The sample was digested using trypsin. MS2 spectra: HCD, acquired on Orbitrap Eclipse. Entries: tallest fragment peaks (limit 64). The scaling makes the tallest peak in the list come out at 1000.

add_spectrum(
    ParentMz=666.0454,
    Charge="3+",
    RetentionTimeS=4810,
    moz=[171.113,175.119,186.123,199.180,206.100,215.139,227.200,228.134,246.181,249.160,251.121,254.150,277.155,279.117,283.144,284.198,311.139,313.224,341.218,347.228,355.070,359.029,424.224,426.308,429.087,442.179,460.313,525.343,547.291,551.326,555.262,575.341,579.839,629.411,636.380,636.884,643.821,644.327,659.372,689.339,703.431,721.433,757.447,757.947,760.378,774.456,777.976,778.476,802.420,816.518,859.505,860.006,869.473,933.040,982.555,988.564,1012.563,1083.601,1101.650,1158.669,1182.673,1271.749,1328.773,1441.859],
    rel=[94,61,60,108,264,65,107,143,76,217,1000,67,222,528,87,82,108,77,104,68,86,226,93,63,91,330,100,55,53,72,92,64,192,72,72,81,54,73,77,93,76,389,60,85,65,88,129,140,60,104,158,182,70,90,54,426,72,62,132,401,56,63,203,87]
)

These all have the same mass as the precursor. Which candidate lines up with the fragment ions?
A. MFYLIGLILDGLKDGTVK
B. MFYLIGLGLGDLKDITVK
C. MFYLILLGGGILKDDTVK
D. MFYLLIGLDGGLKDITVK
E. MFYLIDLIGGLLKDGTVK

Answer: B
The matched b and y ions number 15 for A, 22 for B, 12 for C, 17 for D and 11 for E.

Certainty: very high, 99%
Fragment matches: 171.113 (int IG), 215.139 (int IT), 228.134 (int GLG), 246.181 (y2), 249.160 (int YL-CO), 251.121 (a2), 277.155 (int YL), 279.117 (b2), 283.144 (int FY-CO), 284.198 (int LIG), 311.139 (int FY), 341.218 (int IGLG), 347.228 (y3), 424.224 (int FYL), 442.179 (b3), 460.313 (y4), 551.326 (y10^2+), 555.262 (b4), 575.341 (y5), 579.839 (y11^2+), 636.380 (y12^2+), 636.884 (y12^2+ isotope), 703.431 (y6), 721.433 (y14^2+), 777.976 (y15^2+), 778.476 (y15^2+ isotope), 816.518 (y7), 859.505 (y16^2+), 860.006 (y16^2+ isotope), 933.040 (y17^2+), 988.564 (y9), 1101.650 (y10), 1158.669 (y11), 1271.749 (y12), 1328.773 (y13), 1441.859 (y14)